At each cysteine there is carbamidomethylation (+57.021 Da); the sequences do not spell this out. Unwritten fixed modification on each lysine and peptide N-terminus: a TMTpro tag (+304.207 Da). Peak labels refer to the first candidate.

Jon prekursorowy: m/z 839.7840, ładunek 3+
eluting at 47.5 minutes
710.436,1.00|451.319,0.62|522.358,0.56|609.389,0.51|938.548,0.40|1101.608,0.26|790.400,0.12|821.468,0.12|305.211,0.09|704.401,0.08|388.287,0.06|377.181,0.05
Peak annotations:
710.436 y4
451.319 y1
522.358 y2
609.389 y3
938.548 y6
1101.608 y7
790.400 b10^2
821.468 y5-H2O
377.181 int(VNY)
Hits:
1) NRAEQWNVNYVETSAK (90%)
Mods: only the fixed ones
Molecular formula: C98[13C]14H175N27[15N]4O34
Theoretical neutral mass: 2516.3269 Da
Error: +1.3 ppm
Backbone bonds with an ion: 6 of 15
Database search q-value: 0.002
From protein: Ras-related protein Ral-A (RALA, P11233)
Location: 144-159
Measured neutral mass: 2516.330 Da

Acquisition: The sample under study is from Homo sapiens. The sample: run type: fraction series; extract: whole proteome (no phospho-enrichment); tmt channels: vehicle (DMSO) or ALK inhibitor (AL1), monoculture or coculture with fibroblasts, 4 replicates each; fraction: 13. Proteins were subjected to digestion with trypsin. The mass spectrometer used for acquisition was Q Exactive.